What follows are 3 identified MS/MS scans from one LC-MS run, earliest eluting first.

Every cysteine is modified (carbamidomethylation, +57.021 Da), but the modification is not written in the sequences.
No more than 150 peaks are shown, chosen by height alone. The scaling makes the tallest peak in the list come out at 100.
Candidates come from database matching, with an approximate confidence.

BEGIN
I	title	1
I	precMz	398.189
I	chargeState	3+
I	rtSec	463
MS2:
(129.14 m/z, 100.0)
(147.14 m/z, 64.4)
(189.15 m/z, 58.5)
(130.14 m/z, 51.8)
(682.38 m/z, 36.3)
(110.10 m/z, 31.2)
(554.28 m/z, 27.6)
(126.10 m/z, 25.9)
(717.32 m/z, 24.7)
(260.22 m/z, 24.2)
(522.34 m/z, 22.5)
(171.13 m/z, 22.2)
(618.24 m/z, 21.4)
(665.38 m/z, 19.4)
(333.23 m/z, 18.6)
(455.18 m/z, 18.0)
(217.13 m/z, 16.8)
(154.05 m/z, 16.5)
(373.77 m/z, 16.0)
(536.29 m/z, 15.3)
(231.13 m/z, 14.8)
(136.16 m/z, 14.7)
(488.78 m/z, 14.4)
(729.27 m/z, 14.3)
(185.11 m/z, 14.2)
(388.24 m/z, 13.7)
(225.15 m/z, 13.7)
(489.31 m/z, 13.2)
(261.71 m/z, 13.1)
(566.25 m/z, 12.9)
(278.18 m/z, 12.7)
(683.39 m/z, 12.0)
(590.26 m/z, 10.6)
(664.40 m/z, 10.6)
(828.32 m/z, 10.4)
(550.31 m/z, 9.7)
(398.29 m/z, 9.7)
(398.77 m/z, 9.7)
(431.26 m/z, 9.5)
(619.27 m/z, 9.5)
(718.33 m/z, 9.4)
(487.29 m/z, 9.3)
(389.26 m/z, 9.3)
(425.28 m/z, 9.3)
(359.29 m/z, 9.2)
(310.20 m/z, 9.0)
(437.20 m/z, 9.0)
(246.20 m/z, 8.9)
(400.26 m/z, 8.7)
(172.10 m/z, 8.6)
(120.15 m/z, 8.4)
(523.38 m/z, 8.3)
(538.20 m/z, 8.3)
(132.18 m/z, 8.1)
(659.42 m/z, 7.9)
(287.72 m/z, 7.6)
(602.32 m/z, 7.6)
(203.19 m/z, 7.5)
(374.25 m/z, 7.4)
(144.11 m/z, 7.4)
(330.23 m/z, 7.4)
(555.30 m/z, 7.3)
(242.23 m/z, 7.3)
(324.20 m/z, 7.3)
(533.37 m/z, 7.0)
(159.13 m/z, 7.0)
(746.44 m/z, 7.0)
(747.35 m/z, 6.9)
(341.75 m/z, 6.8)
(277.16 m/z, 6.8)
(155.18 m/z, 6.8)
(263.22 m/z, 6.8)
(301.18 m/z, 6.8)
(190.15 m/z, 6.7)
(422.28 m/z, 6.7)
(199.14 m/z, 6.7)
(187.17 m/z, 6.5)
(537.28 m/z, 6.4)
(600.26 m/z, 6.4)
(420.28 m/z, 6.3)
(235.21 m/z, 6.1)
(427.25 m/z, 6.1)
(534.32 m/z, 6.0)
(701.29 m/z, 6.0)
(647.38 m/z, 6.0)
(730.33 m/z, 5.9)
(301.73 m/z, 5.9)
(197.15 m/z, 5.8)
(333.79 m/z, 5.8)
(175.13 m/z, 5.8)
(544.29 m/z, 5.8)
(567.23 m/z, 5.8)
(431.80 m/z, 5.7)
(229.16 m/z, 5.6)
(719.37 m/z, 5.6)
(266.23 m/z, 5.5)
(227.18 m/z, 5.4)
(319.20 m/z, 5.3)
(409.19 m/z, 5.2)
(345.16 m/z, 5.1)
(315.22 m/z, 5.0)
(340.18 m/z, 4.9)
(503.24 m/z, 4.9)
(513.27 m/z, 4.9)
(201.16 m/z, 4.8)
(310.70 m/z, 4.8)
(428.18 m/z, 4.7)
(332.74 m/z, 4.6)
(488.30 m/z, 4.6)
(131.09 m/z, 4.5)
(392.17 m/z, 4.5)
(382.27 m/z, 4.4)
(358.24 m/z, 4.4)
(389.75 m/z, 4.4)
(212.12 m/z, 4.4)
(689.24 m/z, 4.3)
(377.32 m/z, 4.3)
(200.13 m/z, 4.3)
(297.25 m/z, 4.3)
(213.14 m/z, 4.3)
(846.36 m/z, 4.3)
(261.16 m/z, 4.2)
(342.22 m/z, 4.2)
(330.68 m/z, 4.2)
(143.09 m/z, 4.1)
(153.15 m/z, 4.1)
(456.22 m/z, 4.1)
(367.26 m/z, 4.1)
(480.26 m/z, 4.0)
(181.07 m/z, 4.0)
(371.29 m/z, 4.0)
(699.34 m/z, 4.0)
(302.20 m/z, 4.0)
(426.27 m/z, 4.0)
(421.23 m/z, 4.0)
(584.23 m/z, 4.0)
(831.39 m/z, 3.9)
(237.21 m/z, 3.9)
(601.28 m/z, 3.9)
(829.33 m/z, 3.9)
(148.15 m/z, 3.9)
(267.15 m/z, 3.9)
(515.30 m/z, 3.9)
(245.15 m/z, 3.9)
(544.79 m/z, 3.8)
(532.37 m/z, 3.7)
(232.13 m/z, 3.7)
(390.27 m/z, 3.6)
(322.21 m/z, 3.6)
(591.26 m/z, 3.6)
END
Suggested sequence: SEDDSHYVIK
Est. probability: 0.99
Alternative assignments: n/a
PTMs: none; Matched intensity: 27%; Protein's organism: Nitrosopumilus maritimus
Peaks accounted for: 129.14 y1-18, 147.14 y1, 189.15 a2, 110.10 imm(H), 260.22 y2, 522.34 y4, 217.13 b2, 373.77 y6^2, 136.16 imm(Y), 488.78 y8^2, 431.26 y7^2, 359.29 y3, 523.38 y4 iso1, 659.42 y5, 746.44 y6

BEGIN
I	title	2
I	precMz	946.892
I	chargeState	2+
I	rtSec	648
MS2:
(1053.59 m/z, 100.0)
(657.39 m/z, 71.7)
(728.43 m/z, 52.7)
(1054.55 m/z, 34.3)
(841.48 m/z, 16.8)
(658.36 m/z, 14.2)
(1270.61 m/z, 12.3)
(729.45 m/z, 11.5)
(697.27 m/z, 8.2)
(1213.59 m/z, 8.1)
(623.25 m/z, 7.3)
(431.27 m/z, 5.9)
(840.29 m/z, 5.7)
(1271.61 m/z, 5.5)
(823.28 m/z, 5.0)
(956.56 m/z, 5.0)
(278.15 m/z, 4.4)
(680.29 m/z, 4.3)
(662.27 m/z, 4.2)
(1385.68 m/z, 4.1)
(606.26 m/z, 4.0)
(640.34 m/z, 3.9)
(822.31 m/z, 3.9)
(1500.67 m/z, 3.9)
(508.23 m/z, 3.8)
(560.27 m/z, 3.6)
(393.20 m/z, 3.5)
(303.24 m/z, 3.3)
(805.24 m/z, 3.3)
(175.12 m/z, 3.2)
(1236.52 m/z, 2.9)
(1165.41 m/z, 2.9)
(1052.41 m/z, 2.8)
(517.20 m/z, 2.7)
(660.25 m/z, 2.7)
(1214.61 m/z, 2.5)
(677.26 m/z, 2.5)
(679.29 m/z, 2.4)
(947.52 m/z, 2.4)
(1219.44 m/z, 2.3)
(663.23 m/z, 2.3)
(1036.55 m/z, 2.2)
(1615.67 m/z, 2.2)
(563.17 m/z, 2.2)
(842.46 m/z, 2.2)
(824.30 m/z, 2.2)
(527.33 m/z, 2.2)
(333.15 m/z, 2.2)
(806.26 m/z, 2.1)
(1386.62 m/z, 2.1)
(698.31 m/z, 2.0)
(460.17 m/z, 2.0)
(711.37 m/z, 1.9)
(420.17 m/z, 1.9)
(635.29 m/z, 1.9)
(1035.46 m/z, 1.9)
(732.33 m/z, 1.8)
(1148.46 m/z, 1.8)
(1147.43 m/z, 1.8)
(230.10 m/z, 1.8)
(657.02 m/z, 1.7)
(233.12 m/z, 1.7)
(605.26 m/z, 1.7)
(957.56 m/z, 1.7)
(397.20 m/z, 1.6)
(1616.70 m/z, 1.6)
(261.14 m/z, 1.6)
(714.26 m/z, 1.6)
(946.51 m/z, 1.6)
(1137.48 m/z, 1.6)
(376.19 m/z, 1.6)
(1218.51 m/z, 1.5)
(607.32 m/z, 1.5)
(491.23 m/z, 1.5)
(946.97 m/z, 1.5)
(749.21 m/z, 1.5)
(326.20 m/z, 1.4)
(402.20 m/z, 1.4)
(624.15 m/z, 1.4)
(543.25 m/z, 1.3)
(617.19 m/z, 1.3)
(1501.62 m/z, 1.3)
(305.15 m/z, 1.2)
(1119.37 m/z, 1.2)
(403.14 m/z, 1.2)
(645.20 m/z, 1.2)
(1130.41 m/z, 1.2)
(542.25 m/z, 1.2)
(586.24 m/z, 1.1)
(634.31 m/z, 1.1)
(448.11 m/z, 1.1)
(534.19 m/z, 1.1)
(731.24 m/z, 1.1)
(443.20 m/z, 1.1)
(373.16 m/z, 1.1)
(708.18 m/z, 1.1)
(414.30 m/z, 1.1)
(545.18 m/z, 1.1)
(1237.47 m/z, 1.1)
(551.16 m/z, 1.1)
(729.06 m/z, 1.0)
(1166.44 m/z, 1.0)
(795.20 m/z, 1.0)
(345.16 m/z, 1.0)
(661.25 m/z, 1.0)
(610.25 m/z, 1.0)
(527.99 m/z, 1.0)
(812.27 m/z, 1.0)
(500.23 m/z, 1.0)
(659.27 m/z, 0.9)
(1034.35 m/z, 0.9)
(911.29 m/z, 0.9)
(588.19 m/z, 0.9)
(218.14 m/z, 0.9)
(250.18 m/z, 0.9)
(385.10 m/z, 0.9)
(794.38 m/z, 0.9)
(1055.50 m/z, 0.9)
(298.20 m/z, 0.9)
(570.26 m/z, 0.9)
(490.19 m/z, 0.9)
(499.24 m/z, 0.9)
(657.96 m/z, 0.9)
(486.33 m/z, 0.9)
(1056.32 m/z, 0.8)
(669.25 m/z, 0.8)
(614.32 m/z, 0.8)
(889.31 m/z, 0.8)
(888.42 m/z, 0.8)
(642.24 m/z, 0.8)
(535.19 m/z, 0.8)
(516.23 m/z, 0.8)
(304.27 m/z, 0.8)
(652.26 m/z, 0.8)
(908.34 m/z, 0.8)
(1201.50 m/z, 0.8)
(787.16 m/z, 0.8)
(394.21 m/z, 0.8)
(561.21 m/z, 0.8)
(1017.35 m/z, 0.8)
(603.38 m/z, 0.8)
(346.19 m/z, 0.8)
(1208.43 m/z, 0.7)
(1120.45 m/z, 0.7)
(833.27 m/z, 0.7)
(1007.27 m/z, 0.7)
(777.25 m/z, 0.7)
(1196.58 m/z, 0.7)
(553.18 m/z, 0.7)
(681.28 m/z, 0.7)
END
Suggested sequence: YNDDDGCPDIAPEQQR
Est. probability: 0.99
Alternative assignments: n/a
PTMs: only the fixed ones; Matched intensity: 72%; Protein's organism: Nitrosopumilus maritimus
Peaks accounted for: 1053.59 y9, 657.39 y5, 728.43 y6, 1054.55 y9 iso1, 841.48 y7, 1270.61 y11, 1213.59 y10, 623.25 b5, 431.27 y3, 840.29 b7, 1271.61 y11 iso1, 823.28 b7-17, 956.56 y8, 278.15 b2, 680.29 b6, 662.27 b6-18, 1385.68 y12, 606.26 b5-17, 640.34 y5-17, 822.31 b7-18, 1500.67 y13, 508.23 b4, 560.27 y4, 393.20 b3, 303.24 y2, 175.12 y1, 1236.52 b11, 1165.41 b10, 1052.41 b9, 1214.61 y10 iso1, 1219.44 b11-17, 1036.55 y9-17, 1615.67 y14, 842.46 y7 iso1, 824.30 b7-17 iso1, 527.33 y9^2, 1386.62 y12 iso1, 957.56 y8 iso1, 1616.70 y14 iso1, 607.32 b5-17 iso1, 624.15 b5 iso1, 1501.62 y13 iso1, 1237.47 b11 iso1, 1166.44 b10 iso1, 394.21 b3 iso1, 561.21 y4 iso1, 681.28 b6 iso1

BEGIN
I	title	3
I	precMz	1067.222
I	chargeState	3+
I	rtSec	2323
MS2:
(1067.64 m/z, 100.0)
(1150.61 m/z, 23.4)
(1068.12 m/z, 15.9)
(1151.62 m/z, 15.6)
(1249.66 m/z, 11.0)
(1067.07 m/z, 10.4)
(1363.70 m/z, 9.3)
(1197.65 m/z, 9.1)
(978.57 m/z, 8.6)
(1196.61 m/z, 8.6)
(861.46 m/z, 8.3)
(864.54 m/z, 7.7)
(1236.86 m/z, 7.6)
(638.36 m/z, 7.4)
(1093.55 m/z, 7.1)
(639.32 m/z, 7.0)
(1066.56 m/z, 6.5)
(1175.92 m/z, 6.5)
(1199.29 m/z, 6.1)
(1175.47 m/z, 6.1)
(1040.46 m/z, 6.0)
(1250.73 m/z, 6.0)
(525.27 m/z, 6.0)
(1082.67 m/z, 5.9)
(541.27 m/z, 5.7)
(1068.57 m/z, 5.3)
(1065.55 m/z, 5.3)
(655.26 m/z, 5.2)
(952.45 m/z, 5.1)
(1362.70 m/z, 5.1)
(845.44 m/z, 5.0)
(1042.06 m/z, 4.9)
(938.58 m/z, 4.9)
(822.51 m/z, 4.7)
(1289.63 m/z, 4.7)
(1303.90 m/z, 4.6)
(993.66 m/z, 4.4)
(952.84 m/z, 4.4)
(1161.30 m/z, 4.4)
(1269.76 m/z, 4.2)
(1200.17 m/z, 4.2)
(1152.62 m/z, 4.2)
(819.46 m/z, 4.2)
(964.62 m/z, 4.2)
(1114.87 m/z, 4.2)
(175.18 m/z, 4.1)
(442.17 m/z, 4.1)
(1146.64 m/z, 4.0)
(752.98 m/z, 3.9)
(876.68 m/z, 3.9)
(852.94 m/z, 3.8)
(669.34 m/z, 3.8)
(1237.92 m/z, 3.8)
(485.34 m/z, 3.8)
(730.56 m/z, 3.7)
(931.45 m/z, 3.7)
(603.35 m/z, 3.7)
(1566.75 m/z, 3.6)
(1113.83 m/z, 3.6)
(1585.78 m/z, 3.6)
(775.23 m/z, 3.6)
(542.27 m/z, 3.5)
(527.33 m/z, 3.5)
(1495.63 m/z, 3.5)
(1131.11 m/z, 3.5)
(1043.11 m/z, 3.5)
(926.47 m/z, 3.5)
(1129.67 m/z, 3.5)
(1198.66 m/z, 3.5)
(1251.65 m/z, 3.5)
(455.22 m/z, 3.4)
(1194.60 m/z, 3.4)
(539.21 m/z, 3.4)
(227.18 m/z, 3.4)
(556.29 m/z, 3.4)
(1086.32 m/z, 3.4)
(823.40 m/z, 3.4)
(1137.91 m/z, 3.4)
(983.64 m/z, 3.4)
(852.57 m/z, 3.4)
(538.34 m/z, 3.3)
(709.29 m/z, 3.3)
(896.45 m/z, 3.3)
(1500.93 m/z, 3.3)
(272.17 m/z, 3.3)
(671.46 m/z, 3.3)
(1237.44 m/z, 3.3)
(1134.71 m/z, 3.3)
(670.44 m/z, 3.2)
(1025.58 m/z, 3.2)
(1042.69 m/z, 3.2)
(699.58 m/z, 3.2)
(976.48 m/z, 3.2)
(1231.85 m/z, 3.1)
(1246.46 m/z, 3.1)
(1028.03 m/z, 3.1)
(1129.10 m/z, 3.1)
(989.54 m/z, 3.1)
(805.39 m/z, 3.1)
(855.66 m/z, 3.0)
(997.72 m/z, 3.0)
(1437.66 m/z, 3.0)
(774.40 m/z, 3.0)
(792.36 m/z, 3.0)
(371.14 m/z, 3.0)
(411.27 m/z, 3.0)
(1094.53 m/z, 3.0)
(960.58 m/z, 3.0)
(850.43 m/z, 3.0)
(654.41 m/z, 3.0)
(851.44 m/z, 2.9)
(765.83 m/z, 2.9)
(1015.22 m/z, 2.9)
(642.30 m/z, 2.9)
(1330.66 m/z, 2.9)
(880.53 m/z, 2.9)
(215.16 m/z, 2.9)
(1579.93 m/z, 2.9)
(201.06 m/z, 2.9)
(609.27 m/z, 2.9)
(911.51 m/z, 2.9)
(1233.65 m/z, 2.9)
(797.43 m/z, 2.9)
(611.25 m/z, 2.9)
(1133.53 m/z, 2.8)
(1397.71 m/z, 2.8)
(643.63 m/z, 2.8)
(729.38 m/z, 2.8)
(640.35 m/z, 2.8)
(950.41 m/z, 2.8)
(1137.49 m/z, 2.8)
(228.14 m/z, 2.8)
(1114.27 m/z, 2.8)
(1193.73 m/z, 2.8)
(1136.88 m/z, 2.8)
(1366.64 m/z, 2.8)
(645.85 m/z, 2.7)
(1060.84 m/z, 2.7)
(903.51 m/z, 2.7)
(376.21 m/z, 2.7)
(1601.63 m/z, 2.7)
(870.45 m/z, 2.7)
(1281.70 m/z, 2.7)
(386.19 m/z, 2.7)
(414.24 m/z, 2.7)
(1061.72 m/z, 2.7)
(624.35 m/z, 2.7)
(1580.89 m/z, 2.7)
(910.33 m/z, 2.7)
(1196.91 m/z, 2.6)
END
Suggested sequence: AVEELKNQGINPCLATVLVGDNPASATYVR
Est. probability: 0.99
Alternative assignments: n/a
PTMs: only the fixed ones; Matched intensity: 17%; Protein's organism: Nitrosopumilus maritimus
Peaks accounted for: 1150.61 y11, 1151.62 y11 iso1, 1249.66 y12, 978.57 y9, 1196.61 b11, 864.54 y8, 1093.55 y10, 1250.73 y12 iso1, 1082.67 b10, 1362.70 y13, 819.46 b15^2, 175.18 y1, 485.34 b9^2, 538.34 y4, 1025.58 b19^2, 411.27 b4-18, 1094.53 y10 iso1, 960.58 y9-18

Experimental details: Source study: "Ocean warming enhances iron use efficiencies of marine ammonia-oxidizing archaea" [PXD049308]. organism=Nitrosopumilus maritimus SCM1. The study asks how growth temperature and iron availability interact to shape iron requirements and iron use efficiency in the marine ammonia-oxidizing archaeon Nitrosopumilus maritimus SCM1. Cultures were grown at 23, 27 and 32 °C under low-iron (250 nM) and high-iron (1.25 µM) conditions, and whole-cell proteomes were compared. The sample: strain: SCM1; material: whole cells; medium: trace metal clean medium with 1 mM ammonia. Digested with trypsin. Measurements were performed with Orbitrap Fusion as the instrument. MS2 resolution: low (0.5 m/z tolerance).